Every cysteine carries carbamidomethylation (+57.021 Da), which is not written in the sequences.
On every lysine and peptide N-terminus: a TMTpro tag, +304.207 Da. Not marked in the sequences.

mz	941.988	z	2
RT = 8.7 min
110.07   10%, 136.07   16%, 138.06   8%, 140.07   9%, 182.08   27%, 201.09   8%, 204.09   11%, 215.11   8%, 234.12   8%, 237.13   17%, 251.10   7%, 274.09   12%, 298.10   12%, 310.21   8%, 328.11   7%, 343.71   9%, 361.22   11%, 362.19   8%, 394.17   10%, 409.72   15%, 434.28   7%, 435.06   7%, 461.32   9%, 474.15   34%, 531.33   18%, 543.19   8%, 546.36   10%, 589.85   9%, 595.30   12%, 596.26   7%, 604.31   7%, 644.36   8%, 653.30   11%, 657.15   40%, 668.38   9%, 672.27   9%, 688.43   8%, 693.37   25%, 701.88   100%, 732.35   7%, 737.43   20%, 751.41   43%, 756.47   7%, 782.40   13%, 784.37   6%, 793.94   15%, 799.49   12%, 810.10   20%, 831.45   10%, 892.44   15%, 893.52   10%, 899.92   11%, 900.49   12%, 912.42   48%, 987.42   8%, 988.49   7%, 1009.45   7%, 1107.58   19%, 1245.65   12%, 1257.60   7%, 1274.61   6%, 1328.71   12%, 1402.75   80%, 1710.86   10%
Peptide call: no reliable match
Precursor neutral mass: 1881.961 Da

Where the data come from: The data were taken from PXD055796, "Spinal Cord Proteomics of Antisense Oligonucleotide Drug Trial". The sample was prepared from Homo sapiens. The sample was digested using trypsin. Acquired on Orbitrap Astral with HCD.